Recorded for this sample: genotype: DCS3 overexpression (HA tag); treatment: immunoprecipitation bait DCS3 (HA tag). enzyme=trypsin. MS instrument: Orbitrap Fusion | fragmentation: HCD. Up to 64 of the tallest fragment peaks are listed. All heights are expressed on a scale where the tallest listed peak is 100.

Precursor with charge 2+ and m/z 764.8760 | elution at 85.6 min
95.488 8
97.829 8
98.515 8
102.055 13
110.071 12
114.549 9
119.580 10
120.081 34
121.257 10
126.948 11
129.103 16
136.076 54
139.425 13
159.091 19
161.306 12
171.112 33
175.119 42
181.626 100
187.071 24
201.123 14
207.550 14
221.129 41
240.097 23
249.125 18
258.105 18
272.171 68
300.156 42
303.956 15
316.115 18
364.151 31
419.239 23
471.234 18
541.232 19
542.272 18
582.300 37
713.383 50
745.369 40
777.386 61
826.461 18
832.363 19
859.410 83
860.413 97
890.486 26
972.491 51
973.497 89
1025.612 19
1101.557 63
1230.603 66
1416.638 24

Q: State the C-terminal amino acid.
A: R, that is, arginine.

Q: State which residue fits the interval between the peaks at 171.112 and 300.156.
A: The gap is 129.044, which matches glutamate (E), residue mass 129.043.

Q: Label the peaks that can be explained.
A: {"175.119": "y1", "272.171": "y2", "419.239": "y3", "582.300": "y4", "745.369": "y5", "859.410": "y6", "972.491": "y7", "171.112": "b2", "300.156": "b3", "542.272": "y8-NH3 2+", "316.115": "internal GEE", "102.055": "imm(E)", "120.081": "imm(F)", "136.076": "imm(Y)"}

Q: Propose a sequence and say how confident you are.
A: LGEEQINYYFPR, 99%

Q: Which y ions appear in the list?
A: y1, y2, y3, y4, y5, y6 and y7.

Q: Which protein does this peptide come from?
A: DNAJ heat shock N-terminal domain-containing protein (At1g21080, F4HWD5), residues 378 to 389.